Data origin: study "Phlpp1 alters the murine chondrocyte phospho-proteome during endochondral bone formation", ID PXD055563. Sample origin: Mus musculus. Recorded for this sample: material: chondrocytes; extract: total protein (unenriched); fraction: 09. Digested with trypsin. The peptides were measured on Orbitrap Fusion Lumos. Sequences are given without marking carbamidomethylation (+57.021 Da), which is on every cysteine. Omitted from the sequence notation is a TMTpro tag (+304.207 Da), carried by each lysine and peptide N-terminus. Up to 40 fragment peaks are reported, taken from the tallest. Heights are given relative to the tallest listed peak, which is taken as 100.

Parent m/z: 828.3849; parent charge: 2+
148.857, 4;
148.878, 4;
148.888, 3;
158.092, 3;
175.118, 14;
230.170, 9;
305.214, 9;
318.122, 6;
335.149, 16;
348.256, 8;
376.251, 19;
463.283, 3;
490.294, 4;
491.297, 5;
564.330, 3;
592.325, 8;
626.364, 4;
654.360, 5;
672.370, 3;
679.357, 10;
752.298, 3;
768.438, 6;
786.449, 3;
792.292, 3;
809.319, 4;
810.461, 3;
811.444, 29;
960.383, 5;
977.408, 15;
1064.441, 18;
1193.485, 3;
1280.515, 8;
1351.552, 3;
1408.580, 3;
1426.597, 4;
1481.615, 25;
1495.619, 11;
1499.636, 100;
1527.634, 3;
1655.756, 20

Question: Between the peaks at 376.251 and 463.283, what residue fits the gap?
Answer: Subtraction gives 87.032, which matches the residue mass of serine (S) (87.032).

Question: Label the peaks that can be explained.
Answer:
ion	m/z
y1 +R	175.118
y2 +C	335.149
y7	752.298
y8 +G	809.319
y10 +PA	977.408
y11 +S	1064.441
y12 +E	1193.485
y13 +S	1280.515
b1 +A	376.251
b2 +S	463.283
b3 +E	592.325
b4 +S	679.357
y1-NH3	158.092
y2-NH3	318.122
y8-NH3	792.292
y10-NH3	960.383
a1	348.256
a3	564.330
precursor	1655.756
cleaved tag	305.214

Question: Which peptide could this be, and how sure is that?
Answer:
  ASESPAGGGSSECR (confidence 99%)

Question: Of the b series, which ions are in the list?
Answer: b1, b2, b3 and b4.

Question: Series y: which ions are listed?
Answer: y1, y2, y7, y8, y10, y11, y12 and y13.